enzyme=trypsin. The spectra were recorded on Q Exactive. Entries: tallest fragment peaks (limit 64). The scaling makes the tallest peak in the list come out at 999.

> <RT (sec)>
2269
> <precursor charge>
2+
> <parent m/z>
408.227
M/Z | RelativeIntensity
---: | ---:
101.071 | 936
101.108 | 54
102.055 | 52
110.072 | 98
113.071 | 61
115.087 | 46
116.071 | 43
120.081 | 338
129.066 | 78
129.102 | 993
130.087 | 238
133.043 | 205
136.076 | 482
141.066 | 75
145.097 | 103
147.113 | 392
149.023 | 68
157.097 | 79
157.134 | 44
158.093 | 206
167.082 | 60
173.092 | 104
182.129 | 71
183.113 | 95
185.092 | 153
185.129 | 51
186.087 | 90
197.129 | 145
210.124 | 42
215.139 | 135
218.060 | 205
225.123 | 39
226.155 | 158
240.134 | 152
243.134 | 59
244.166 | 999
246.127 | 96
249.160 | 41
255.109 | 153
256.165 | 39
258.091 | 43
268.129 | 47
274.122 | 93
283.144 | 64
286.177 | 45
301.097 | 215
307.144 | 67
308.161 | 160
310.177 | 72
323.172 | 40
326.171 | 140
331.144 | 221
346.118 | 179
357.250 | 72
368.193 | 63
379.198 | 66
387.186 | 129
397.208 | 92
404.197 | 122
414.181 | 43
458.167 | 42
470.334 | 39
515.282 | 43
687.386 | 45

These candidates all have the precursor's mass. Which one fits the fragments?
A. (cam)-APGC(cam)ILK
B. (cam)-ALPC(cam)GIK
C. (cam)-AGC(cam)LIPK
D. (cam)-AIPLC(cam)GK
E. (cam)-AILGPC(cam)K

Candidate C: (cam)-AGC(cam)LIPK. Totals of matched b and y ions: 4 for A, 3 for B, 8 for C, 3 for D and 5 for E.

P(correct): 0.90
Peak labels:
m/z 101.071: a1
m/z 101.108: immonium K
m/z 129.066: b1
m/z 129.102: y1-H2O
m/z 130.087: y1-NH3
m/z 133.043: immonium C(cam)
m/z 147.113: y1
m/z 158.093: a2
m/z 186.087: b2
m/z 226.155: y2-H2O
m/z 244.166: y2
m/z 331.144: internal GC(cam)L
m/z 346.118: b3
m/z 357.250: y3
m/z 470.334: y4
m/z 687.386: y6